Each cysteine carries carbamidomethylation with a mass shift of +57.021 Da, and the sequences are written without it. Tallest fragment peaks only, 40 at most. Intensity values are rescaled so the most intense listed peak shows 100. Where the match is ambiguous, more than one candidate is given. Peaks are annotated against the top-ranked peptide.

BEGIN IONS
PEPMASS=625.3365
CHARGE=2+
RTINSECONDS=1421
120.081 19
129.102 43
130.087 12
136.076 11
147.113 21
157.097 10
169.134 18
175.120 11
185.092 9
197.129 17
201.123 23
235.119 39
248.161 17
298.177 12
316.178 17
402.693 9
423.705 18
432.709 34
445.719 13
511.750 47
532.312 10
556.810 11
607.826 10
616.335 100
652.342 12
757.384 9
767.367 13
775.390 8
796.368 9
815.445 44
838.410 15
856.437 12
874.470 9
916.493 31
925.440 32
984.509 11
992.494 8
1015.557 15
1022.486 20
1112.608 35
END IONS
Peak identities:
ion	m/z
y1	147.113
y2	248.161
y5	532.312
y7	815.445
y8	916.493
y9	1015.557
y10	1112.608
y10^2+	556.810
b2	235.119
b7	775.390
b8	874.470
y1-18	129.102
y1-17	130.087
b3-18	316.178
b7-18	757.384
b8-18	856.437
b9-18	984.509
parent-18^2+	616.335
GV internal	157.097
PV-28 internal	169.134
PV internal	197.129
VT internal	201.123
PVT internal	298.177
Hits:
* HPVTPWGVQTK: almost certain
Elemental formula: C58H88N16O15; Calculated mass: 1248.6615 Da; Share of listed intensity explained: 64%; Bond coverage: 9 of 10; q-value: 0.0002; Observed mass: 1248.658 Da; Residues the ladder does not order: P5-W6

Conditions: Cleaved with trypsin. Peptides were fragmented with HCD and the spectra were recorded on LTQ Orbitrap Elite.